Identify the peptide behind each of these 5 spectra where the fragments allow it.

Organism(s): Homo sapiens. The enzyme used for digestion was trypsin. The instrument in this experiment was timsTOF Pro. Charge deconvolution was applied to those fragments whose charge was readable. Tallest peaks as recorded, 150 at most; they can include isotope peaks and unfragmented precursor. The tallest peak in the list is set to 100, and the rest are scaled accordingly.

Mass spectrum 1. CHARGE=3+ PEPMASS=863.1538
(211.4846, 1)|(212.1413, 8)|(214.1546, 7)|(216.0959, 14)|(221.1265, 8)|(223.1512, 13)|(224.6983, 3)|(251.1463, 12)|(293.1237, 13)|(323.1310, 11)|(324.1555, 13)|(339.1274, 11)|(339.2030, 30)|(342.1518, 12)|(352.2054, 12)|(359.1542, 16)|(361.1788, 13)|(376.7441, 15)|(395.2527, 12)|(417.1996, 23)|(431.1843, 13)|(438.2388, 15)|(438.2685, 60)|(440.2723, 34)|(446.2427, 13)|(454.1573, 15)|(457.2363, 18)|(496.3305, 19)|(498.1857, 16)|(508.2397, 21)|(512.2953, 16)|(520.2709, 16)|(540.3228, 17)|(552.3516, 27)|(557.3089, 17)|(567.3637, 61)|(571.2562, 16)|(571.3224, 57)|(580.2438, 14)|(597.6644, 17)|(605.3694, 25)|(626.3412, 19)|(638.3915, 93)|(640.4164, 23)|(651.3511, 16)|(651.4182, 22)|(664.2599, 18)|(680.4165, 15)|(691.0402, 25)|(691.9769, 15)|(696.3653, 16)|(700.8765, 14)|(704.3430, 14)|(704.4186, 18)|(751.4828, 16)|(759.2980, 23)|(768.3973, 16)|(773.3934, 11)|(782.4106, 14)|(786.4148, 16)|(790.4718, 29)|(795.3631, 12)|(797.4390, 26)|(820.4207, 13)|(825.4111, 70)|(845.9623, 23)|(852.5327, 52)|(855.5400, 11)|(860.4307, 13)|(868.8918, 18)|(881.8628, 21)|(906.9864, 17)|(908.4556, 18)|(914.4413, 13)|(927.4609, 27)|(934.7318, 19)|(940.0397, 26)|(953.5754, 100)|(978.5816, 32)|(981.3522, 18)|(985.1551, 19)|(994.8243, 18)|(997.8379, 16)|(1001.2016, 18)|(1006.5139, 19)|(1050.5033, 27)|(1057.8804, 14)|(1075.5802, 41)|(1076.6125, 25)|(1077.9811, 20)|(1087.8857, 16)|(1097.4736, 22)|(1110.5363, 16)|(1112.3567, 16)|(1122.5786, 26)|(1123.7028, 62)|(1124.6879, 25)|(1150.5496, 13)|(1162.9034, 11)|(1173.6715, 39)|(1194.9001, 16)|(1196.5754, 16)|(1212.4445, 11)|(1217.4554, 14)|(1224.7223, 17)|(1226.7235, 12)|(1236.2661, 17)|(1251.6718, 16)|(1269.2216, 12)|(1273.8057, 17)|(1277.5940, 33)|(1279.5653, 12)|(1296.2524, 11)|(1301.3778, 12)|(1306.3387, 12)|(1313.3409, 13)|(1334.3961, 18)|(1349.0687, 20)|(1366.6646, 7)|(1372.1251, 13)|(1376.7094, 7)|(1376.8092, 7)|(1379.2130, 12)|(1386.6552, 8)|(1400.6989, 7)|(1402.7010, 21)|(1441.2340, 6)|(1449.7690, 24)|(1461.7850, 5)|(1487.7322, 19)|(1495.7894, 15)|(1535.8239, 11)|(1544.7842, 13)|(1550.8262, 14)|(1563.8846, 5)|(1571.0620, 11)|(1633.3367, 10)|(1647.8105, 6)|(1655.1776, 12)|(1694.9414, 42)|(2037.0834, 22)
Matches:
#1 QIPVLQTNN[Deamidated]GPSLTGLTTIAAHLVK, probability 0.80
#2 QIPVLQTN[Deamidated]NGPSLTGLTTIAAHLVK, probability 0.10
#3 QIPVLQ[Deamidated]TNNGPSLTGLTTIAAHLVK, probability 0.05
These differ only in where the modification sits.
Protein match: Eukaryotic translation elongation factor 1 epsilon-1 (EEF1E1, O43324)
Explained peaks (best match): 214.1546 (a2); 339.2030 (b3); 438.2685 (b4); 496.3305 (y4); 567.3637 (y5); 638.3915 (y6); 704.4186 (y14-NH3^2+); 751.4828 (y7); 852.5327 (y8); 953.5754 (y9); 1075.5802 (y21^2+); 1123.7028 (y11); 1173.6715 (y23^2+); 1224.7223 (y12); 2037.0834 (y20)

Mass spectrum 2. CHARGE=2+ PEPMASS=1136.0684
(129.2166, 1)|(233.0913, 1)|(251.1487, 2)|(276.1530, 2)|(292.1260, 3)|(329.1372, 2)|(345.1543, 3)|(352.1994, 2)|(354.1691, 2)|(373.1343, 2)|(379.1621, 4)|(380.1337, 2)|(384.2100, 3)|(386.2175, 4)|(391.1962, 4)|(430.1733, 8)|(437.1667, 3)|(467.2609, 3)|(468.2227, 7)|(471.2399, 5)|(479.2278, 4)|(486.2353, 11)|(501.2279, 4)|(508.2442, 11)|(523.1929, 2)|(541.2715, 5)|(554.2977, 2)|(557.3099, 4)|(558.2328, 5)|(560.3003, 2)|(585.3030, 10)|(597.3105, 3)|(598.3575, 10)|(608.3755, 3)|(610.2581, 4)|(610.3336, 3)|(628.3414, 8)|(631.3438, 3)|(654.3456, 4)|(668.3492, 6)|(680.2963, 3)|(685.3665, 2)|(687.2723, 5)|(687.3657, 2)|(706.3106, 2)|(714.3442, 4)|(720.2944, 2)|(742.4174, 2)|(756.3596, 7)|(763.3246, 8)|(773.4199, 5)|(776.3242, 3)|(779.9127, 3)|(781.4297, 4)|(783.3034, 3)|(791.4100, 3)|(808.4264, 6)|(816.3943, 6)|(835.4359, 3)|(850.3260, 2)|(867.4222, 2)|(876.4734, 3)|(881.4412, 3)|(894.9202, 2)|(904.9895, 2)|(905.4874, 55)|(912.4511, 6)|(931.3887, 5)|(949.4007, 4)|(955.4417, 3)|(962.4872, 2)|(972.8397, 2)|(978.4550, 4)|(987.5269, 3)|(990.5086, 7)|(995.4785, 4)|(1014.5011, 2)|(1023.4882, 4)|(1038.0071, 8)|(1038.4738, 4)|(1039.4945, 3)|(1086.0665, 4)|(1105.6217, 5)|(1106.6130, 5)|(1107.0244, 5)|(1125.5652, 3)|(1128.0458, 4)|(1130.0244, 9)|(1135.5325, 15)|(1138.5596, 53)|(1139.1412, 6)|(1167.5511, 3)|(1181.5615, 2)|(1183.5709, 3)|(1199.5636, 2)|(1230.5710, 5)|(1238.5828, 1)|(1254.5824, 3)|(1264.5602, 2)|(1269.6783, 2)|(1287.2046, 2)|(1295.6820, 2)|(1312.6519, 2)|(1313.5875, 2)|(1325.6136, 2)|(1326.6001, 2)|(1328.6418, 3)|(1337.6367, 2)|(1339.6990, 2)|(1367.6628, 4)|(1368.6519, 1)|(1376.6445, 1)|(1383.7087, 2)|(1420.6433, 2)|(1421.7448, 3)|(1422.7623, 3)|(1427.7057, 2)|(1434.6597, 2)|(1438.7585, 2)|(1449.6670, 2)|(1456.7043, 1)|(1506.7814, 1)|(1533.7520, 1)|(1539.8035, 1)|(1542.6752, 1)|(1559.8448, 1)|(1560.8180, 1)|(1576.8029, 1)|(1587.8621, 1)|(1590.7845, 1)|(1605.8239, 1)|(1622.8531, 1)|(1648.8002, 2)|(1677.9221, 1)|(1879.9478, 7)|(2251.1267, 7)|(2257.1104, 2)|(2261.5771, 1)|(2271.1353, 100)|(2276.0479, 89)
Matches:
#1 YQVSSN[Deamidated]GIQSTPLNLATYWK, probability 0.50
#2 other, probability 0.50
Explained peaks: 292.1260 (b2); 391.1962 (b3); 479.2278 (y3-NH3); 597.3105 (y4); 668.3492 (y5); 680.2963 (b6); 720.2944 (b7-NH3); 781.4297 (y6); 978.4550 (b9); 990.5086 (y18^2+); 1105.6217 (y9); 1421.7448 (y12); 2271.1353 (precursor)

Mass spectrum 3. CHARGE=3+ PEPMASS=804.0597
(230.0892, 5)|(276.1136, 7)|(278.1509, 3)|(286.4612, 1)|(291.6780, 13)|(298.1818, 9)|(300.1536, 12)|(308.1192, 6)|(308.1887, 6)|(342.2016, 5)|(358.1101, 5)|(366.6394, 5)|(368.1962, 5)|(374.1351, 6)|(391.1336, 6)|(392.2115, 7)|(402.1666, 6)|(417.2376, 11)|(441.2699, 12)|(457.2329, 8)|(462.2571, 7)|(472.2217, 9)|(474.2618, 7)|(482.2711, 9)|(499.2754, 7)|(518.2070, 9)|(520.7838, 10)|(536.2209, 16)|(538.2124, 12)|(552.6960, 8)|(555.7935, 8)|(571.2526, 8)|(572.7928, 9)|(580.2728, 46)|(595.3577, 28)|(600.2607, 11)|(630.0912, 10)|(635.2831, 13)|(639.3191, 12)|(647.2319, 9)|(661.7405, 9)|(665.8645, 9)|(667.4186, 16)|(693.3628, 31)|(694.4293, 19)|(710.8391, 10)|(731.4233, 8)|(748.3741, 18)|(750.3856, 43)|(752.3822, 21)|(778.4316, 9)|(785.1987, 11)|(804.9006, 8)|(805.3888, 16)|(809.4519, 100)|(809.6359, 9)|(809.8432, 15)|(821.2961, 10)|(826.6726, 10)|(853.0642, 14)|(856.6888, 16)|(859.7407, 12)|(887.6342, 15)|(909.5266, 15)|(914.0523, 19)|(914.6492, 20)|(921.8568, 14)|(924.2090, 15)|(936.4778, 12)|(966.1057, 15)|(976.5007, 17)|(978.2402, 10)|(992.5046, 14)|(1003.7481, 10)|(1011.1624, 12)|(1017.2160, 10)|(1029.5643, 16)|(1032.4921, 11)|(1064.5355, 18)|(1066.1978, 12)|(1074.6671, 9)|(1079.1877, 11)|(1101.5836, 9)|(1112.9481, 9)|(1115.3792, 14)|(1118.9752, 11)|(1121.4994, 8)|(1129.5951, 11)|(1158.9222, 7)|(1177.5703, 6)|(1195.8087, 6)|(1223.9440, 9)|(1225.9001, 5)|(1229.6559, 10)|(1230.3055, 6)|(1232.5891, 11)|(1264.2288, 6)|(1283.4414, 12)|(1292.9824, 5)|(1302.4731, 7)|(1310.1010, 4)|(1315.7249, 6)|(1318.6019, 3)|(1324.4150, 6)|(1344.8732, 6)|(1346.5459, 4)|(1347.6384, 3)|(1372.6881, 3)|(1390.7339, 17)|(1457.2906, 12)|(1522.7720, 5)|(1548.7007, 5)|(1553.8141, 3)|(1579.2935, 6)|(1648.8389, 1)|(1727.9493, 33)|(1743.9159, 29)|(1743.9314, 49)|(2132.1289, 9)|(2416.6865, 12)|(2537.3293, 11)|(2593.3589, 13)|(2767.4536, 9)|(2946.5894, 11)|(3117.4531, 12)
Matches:
#1 C[Cysteinyl]SLLVLENELNAELGLSGASMK, probability 0.35
#2 other, probability 0.65
Explained peaks: 278.1509 (y2); 518.2070 (b4-H2O); 536.2209 (b4); 580.2728 (y6); 635.2831 (b5); 693.3628 (y7); 748.3741 (b6); 750.3856 (y8); 992.5046 (y10); 1177.5703 (y12); 1347.6384 (b11)

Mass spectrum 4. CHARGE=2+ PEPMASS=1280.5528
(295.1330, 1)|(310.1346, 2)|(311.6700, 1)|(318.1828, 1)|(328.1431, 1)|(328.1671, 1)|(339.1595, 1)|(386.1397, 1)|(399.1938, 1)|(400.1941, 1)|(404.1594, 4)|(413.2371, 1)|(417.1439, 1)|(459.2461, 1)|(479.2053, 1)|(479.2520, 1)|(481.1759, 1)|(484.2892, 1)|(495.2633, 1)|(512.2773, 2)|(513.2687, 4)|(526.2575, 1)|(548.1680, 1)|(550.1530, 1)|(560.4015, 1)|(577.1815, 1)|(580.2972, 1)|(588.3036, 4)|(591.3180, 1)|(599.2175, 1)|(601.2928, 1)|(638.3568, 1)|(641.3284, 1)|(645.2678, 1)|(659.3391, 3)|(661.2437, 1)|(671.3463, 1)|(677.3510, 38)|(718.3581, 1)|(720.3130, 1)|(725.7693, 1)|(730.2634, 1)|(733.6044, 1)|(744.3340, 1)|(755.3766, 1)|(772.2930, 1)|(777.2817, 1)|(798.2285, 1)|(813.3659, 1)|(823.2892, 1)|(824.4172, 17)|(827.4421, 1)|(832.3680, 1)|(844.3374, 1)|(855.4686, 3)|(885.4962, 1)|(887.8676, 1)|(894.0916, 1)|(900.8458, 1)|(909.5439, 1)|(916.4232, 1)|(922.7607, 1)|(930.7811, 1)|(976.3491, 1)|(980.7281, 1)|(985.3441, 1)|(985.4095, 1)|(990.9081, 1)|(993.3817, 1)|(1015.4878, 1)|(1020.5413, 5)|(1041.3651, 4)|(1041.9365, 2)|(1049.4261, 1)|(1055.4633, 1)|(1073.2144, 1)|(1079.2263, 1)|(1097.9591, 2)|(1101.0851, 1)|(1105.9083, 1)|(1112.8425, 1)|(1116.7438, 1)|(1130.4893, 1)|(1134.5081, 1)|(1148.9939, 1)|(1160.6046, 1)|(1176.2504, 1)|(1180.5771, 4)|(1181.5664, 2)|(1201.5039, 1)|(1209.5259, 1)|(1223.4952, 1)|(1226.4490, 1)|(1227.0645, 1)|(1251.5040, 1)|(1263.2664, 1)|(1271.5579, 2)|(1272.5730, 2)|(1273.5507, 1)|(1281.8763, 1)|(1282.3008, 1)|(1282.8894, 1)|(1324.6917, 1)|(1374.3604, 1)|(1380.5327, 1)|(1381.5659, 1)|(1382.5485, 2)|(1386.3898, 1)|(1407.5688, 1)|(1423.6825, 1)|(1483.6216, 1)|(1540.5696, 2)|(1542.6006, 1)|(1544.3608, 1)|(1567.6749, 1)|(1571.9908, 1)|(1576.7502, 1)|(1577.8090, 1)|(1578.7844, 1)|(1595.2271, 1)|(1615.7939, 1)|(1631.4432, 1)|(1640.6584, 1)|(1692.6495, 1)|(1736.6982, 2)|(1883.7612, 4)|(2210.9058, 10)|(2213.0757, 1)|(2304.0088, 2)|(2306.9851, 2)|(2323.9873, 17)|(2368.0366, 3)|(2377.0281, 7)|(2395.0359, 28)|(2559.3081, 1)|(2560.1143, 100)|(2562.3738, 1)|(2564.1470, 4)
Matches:
#1 DKC[Carbamidomethyl]PC[Carbamidomethyl]C[Carbamidomethyl]YGPLEC[Carbamidomethyl]PVFPTELAF, probability 0.99
Mods: carbamidomethylation on C3, carbamidomethylation on C5, carbamidomethylation on C6 and carbamidomethylation on C12; Monoisotopic mass: 2559.0943 Da; Intensity explained: 70%; Protein match: Collagen alpha-3(VI) chain (COL6A3, P12111)
Explained peaks: 404.1594 (b3); 479.2520 (y4); 580.2972 (y5); 659.3391 (y6-H2O); 661.2437 (b5); 677.3510 (y6); 824.4172 (y7); 990.9081 (b16^2+); 1020.5413 (y9); 1041.3651 (b8); 1180.5771 (y10); 1223.4952 (a10); 1251.5040 (b10); 1271.5579 (precursor-H2O^2+); 1380.5327 (b11); 1540.5696 (b12); 1576.7502 (y14); 1736.6982 (b14); 1883.7612 (b15); 2210.9058 (b18); 2306.9851 (b19-NH3); 2323.9873 (b19); 2377.0281 (b20-H2O); 2395.0359 (b20); 2560.1143 (precursor)

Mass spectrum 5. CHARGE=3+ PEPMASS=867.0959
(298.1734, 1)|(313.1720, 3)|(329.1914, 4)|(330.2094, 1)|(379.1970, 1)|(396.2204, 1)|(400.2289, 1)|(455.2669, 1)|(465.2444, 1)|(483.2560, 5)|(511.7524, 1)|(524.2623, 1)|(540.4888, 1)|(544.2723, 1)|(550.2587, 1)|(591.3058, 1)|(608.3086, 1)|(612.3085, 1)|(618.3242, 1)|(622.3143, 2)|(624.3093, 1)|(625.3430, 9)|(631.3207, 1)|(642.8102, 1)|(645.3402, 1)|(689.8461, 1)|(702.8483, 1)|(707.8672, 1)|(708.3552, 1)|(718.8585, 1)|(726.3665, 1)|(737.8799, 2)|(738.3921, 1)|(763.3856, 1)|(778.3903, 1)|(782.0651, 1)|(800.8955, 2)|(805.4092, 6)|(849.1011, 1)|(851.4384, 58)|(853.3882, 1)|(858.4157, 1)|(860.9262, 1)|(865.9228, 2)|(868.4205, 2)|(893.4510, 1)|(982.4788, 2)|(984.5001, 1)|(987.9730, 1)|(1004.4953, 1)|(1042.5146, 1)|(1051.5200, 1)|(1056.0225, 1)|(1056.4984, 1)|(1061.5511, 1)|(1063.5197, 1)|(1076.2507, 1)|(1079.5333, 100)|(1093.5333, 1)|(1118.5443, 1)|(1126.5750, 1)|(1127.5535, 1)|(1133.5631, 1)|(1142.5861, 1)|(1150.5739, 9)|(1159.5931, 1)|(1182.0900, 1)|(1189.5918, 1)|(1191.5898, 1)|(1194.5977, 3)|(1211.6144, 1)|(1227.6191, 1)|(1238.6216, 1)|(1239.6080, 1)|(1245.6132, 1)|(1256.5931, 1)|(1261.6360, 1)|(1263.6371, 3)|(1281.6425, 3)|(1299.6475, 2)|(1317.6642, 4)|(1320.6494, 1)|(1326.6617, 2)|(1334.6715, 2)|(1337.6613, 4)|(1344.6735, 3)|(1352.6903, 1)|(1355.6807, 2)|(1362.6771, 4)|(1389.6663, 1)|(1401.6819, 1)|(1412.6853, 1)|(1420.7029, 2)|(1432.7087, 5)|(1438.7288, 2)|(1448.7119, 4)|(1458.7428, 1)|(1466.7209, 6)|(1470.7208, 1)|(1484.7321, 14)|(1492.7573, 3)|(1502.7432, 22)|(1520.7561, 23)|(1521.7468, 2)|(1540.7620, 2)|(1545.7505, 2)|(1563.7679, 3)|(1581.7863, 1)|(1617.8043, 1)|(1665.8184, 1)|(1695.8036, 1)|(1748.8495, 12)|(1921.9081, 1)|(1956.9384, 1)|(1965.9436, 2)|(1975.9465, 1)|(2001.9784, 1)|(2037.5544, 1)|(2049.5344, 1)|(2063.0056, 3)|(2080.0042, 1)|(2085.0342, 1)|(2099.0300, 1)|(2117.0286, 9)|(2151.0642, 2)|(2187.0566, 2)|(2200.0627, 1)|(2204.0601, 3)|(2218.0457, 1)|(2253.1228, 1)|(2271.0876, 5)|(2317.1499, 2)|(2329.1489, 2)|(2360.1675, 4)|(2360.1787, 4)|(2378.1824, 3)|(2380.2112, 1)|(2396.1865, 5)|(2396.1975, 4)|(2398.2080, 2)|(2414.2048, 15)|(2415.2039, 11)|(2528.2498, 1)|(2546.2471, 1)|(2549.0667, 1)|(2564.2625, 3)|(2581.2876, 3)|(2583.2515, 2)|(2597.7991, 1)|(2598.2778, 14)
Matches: none found